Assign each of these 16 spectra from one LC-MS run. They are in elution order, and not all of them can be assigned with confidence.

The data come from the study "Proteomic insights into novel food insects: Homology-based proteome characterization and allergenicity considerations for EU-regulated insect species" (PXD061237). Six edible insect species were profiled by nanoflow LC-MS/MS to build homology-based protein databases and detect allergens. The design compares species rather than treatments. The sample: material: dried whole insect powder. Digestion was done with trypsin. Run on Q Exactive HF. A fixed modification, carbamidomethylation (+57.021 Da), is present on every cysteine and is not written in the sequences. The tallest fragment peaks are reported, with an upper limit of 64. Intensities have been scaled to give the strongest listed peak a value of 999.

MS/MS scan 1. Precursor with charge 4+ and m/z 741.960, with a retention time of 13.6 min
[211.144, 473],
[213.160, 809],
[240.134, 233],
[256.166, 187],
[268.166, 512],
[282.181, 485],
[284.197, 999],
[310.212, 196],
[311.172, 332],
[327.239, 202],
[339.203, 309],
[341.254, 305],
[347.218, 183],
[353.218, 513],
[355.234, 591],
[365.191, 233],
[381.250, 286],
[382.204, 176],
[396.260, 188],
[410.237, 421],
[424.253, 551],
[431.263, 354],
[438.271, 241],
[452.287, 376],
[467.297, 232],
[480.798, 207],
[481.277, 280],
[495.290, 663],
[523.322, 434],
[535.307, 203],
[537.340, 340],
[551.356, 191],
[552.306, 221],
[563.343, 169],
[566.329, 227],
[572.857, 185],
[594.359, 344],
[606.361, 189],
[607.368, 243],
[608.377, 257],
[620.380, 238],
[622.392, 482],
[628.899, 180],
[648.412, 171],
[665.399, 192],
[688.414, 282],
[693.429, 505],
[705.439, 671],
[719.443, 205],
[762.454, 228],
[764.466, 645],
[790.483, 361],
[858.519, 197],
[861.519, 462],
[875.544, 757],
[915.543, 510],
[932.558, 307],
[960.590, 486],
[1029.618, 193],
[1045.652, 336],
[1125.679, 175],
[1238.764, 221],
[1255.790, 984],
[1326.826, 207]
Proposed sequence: unknown
Observed mass: 2963.811 Da

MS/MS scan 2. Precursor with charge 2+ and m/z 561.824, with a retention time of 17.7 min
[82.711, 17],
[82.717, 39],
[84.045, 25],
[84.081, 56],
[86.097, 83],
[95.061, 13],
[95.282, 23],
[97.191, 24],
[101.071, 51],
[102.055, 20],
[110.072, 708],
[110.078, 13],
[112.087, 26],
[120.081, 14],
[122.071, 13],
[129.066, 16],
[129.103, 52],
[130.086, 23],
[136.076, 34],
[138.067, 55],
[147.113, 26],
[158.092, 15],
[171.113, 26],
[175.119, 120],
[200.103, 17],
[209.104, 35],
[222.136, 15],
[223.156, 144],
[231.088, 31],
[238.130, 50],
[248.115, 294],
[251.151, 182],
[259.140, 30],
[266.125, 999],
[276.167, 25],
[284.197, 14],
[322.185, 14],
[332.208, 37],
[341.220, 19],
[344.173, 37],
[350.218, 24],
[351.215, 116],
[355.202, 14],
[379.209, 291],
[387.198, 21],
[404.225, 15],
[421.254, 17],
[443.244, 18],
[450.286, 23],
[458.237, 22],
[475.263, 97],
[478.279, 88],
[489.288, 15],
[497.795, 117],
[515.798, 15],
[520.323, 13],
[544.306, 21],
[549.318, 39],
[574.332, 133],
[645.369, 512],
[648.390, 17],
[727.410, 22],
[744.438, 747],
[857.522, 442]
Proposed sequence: no peptide assigned
Observed mass: 1121.633 Da

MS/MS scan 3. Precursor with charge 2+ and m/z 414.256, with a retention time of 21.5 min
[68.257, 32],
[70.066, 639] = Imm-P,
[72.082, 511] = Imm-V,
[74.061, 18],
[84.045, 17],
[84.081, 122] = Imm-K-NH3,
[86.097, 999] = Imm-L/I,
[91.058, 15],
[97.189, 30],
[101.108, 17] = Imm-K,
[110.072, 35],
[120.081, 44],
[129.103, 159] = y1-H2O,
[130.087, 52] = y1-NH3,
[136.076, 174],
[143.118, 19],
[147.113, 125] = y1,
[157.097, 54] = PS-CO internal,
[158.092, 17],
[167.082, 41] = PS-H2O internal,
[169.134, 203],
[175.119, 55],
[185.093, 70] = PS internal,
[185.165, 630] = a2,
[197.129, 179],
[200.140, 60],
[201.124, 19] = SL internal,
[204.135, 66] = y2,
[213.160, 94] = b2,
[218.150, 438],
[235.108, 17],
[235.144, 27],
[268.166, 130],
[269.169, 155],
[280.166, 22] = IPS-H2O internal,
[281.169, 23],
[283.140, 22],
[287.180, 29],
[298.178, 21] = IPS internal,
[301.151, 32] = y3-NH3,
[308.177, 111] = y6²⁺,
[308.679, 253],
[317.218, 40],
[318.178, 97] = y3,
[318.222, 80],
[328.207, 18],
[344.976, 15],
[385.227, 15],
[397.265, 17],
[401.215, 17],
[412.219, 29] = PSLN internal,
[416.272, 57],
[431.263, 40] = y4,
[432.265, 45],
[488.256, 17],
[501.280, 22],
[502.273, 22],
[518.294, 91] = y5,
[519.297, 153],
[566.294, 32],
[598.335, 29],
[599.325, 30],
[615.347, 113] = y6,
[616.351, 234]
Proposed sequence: VIPSLNGK
Confidence: 90%
Close rivals: none in contention
Modifications: none | Backbone bonds with an ion: 6 of 7 | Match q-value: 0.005 | Observed mass: 826.497 Da | Order not shown by the fragments: V1-I2

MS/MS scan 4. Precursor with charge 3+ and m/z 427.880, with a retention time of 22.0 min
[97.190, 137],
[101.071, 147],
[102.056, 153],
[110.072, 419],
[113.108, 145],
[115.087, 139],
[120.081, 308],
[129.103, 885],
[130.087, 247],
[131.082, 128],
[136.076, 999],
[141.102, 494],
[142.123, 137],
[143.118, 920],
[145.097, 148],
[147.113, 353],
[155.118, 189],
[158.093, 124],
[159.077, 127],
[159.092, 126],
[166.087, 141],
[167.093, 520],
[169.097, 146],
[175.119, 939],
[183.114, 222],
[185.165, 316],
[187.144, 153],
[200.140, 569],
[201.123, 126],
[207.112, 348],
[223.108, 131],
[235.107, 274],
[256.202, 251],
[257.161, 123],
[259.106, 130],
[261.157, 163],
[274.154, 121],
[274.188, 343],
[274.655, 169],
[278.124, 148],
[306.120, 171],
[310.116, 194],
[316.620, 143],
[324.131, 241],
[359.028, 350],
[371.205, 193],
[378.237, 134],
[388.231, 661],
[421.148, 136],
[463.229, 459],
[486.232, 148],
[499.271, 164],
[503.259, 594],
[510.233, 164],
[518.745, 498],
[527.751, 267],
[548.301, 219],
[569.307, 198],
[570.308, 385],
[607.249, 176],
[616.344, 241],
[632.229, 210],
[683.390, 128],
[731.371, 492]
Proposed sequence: not identified
Observed mass: 1280.618 Da

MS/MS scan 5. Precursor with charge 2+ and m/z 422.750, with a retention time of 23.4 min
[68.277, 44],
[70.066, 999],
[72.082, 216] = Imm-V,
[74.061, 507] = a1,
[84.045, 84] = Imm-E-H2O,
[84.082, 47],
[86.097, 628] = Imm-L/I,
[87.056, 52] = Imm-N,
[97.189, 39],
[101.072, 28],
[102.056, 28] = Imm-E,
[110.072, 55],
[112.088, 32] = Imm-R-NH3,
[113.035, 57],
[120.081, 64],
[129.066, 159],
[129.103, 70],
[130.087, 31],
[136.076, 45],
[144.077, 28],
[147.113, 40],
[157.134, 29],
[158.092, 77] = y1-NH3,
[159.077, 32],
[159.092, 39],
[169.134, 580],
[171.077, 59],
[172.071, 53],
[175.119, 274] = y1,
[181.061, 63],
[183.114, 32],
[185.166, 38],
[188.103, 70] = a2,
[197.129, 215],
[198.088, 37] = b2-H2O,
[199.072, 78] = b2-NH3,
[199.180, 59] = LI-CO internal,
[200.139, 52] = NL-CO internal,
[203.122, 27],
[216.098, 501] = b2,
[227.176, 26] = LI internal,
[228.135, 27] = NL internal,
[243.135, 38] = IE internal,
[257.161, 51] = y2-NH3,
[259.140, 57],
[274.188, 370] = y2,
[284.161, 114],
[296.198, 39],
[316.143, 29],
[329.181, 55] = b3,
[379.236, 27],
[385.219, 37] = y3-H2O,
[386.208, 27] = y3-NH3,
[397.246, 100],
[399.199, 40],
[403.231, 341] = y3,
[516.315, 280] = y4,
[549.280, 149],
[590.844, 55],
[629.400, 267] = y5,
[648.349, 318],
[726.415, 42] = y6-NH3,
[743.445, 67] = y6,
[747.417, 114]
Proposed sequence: TNLIEVR
Confidence: 95%
Close rivals: none in contention
Modifications: none | Backbone bonds with an ion: 6 of 6 | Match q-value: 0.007 | Observed mass: 843.485 Da | Order not shown by the fragments: none

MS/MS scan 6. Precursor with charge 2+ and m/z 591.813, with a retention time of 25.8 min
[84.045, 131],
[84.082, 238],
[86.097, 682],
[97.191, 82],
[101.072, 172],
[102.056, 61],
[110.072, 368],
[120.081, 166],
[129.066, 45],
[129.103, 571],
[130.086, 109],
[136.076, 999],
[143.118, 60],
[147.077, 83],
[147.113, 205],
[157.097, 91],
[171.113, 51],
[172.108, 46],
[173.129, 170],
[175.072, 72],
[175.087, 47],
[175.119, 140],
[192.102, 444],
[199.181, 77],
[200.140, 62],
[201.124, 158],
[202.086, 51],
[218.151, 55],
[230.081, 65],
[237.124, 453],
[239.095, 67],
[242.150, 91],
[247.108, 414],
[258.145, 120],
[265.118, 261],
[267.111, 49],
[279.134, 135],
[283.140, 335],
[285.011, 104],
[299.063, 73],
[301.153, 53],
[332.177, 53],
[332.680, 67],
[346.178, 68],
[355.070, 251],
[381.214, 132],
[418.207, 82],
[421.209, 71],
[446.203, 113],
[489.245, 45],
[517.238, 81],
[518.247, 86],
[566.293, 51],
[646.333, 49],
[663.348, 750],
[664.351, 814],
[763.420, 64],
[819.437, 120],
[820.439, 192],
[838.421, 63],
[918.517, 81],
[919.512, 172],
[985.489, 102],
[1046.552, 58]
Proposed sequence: none found
Observed mass: 1181.611 Da

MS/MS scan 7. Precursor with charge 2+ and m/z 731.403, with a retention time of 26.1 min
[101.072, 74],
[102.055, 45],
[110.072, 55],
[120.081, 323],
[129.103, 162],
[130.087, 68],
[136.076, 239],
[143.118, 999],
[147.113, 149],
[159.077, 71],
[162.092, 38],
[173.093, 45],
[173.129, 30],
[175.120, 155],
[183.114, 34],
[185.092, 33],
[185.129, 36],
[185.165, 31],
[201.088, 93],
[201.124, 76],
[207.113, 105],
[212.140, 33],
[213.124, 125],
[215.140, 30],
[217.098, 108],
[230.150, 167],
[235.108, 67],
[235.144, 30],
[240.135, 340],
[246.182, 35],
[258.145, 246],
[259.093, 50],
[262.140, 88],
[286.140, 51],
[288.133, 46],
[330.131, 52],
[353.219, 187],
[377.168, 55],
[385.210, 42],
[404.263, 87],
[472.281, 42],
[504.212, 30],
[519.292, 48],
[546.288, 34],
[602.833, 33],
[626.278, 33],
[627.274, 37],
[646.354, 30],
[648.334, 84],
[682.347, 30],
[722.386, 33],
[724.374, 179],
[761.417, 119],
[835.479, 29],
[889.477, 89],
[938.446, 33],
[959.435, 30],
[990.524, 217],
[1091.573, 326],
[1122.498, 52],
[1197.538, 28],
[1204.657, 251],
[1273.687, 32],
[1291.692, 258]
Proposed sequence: no reliable match
Observed mass: 1460.791 Da

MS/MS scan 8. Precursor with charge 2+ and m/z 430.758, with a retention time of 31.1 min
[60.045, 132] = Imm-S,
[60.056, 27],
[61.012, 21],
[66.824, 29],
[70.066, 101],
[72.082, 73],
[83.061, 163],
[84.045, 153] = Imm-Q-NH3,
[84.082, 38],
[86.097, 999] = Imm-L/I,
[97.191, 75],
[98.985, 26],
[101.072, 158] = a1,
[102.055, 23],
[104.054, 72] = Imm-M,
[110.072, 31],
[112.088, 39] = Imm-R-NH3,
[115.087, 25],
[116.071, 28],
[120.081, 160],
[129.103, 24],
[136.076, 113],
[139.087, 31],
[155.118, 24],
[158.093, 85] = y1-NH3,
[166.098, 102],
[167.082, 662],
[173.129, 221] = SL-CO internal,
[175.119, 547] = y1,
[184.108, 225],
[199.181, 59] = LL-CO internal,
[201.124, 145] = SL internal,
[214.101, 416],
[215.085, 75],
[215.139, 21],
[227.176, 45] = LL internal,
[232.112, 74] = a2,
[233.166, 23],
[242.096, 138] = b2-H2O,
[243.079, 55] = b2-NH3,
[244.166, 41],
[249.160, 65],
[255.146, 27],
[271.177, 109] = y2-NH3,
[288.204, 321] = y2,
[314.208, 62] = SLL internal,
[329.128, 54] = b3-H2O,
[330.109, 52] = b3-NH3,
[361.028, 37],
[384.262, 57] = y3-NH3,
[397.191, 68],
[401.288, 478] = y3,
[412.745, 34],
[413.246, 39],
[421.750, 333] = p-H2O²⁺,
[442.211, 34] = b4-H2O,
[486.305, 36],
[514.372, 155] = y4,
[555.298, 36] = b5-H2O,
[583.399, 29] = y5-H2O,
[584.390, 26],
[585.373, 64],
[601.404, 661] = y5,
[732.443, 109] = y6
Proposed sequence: QMSLLLR
Confidence: 99%
Close rivals: none in contention
Modifications: none | Backbone bonds with an ion: 6 of 6 | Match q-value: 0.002 | Observed mass: 859.501 Da | Order not shown by the fragments: none

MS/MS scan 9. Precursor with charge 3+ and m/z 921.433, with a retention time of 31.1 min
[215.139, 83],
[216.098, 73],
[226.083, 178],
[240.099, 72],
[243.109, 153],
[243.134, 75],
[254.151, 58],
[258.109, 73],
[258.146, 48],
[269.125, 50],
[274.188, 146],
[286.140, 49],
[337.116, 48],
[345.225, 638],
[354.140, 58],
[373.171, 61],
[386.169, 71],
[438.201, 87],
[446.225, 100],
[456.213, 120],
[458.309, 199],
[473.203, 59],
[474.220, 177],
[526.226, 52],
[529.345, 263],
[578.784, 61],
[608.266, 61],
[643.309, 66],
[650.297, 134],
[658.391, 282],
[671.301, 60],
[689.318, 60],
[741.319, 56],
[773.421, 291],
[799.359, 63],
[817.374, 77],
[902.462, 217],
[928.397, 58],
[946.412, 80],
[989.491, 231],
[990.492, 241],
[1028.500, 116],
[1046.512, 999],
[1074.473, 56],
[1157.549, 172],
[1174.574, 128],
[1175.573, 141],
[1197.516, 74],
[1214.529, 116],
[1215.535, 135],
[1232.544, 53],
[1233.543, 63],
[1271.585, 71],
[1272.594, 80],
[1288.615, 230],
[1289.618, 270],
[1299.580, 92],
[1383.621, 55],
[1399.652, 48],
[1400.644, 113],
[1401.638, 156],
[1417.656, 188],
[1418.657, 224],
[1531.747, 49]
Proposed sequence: not identified
Observed mass: 2761.277 Da

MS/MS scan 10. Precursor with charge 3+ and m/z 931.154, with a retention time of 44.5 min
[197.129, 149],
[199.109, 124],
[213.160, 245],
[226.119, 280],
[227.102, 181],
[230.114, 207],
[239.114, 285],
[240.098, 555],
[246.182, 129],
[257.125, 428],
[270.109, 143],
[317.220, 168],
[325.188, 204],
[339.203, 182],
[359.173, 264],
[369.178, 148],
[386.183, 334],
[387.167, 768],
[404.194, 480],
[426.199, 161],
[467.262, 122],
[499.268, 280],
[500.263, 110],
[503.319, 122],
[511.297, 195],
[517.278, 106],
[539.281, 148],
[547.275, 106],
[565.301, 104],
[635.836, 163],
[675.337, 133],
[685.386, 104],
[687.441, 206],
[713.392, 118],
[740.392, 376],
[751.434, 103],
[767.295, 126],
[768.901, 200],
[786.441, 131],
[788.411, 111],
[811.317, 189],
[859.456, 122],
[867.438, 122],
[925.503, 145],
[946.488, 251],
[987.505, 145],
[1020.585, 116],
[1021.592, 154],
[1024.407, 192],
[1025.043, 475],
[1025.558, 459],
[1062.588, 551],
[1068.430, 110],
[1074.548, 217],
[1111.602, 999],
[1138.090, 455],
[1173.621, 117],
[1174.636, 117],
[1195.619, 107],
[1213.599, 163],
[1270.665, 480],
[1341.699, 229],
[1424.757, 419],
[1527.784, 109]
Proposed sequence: not identified
Observed mass: 2790.440 Da

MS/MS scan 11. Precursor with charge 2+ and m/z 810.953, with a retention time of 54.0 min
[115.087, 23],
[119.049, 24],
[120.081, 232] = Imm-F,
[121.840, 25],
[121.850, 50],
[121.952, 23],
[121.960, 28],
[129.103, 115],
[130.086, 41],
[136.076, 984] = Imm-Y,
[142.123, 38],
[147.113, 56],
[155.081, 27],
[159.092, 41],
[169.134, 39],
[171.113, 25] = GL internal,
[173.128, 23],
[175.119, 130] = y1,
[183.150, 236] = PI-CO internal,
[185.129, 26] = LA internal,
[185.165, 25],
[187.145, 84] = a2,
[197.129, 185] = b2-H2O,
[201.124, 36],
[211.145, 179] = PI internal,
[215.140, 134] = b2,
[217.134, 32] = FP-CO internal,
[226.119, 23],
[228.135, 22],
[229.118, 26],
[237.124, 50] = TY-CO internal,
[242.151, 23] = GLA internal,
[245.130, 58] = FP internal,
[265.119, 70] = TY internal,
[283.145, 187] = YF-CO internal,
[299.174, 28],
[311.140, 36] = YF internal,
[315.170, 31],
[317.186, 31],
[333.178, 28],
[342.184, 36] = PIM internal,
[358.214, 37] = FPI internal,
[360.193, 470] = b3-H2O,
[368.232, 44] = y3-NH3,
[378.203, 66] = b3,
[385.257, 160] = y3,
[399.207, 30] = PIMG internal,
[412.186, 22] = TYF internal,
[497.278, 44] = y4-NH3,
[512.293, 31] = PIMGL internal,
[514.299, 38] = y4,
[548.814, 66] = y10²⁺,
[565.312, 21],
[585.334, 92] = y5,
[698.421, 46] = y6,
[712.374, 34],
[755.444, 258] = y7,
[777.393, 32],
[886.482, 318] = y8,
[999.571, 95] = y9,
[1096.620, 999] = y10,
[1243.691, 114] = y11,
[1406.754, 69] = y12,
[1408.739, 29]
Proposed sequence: LTYFPIMGLAEPIR
Confidence: 99%
Close rivals: none in contention
Modifications: none | Backbone bonds with an ion: 11 of 13 | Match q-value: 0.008 | Observed mass: 1619.891 Da | Order not shown by the fragments: L1-T2, P12-I13

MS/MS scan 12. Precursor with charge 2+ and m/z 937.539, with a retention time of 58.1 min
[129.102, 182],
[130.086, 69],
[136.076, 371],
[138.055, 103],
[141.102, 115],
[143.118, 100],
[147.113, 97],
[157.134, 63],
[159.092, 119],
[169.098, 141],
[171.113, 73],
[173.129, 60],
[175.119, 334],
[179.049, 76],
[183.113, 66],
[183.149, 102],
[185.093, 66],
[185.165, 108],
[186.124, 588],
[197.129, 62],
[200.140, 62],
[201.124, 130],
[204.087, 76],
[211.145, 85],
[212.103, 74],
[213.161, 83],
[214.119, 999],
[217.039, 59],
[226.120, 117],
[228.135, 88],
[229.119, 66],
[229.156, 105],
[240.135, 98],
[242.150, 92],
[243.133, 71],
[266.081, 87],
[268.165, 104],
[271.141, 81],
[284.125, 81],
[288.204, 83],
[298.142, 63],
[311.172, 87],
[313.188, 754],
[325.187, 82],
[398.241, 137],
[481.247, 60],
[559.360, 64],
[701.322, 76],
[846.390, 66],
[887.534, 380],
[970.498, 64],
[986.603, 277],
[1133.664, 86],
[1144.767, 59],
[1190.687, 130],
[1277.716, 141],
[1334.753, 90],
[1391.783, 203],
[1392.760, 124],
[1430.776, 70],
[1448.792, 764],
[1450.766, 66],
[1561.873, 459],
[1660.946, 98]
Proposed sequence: none found
Observed mass: 1873.063 Da

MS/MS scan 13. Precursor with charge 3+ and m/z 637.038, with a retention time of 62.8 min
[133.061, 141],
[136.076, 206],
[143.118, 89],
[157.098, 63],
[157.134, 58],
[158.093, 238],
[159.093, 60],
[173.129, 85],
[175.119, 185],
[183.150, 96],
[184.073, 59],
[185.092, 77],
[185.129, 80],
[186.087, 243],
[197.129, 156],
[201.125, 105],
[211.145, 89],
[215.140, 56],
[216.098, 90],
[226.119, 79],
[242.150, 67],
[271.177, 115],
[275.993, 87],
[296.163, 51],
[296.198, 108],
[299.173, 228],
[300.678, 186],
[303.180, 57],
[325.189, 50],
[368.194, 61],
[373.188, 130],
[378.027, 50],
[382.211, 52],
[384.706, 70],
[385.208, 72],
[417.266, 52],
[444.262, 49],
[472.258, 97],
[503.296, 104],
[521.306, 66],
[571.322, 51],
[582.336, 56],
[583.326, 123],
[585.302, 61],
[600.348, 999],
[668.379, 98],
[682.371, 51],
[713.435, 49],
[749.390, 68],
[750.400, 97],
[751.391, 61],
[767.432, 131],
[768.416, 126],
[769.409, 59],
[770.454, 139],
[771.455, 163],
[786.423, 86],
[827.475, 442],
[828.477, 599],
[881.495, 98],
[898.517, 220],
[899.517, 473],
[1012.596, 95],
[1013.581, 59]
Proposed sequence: none found
Observed mass: 1908.092 Da

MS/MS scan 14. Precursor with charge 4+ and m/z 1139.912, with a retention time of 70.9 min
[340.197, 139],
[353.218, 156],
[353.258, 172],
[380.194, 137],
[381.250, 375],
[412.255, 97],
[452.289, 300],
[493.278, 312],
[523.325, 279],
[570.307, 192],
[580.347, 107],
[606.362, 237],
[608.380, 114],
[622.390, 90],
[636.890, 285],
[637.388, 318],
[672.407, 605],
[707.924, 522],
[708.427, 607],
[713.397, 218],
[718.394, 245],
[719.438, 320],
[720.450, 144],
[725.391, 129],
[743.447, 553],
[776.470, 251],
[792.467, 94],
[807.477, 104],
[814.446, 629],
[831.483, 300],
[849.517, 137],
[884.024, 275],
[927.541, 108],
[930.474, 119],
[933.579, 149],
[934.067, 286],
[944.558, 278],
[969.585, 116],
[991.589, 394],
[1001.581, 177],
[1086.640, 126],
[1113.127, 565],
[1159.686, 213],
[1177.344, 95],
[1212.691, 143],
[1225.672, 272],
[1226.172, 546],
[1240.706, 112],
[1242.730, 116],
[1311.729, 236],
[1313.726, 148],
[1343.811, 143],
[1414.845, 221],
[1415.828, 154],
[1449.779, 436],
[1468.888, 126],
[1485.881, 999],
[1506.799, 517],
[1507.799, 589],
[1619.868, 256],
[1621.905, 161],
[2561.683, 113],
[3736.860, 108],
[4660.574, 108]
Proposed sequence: none found
Observed mass: 4555.619 Da

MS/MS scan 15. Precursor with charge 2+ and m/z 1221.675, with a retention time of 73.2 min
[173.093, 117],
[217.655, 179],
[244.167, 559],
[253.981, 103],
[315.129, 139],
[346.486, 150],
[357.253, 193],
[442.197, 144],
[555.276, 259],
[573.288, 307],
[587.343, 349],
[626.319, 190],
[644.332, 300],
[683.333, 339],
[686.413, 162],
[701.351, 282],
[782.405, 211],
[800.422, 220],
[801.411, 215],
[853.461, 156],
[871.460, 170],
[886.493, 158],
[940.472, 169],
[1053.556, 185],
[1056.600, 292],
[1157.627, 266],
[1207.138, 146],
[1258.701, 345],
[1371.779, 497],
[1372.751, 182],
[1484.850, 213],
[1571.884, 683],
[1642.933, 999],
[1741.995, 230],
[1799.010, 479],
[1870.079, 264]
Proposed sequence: unknown
Observed mass: 2441.335 Da

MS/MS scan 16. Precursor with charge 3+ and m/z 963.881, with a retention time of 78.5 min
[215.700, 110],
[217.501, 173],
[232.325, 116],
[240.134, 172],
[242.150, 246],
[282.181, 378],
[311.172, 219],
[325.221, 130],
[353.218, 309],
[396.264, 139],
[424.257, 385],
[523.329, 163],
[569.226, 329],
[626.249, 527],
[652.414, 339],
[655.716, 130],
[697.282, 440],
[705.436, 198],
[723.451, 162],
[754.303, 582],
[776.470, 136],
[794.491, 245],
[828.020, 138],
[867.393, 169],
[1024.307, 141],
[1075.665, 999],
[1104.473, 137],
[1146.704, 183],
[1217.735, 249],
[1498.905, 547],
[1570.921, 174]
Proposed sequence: none found
Observed mass: 2888.621 Da